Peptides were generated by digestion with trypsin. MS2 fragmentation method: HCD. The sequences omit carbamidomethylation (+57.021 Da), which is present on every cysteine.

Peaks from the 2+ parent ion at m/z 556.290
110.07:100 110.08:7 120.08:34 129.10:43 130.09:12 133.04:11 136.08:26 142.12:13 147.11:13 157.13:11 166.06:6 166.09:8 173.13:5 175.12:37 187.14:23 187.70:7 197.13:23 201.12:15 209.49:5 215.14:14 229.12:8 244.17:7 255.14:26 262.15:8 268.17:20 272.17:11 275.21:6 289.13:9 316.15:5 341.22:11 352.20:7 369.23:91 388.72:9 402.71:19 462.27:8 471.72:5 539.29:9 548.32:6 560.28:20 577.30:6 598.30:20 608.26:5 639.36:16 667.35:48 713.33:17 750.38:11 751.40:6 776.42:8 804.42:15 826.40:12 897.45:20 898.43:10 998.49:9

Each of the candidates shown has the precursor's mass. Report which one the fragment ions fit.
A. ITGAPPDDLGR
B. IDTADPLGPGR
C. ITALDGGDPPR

Result: C, ITALDGGDPPR. The b and y ion matches total 4 for A, 3 for B and 9 for C.

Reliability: 0.99
What each peak is:
y1	175.12
y2	272.17
y3	369.23
y6	598.30
y7	713.33
y8	826.40
y9	897.45
y10	998.49
b2	215.14
y2-NH3	255.14
y3-NH3	352.20
b2-H2O	197.13
b3-H2O	268.17
a2	187.14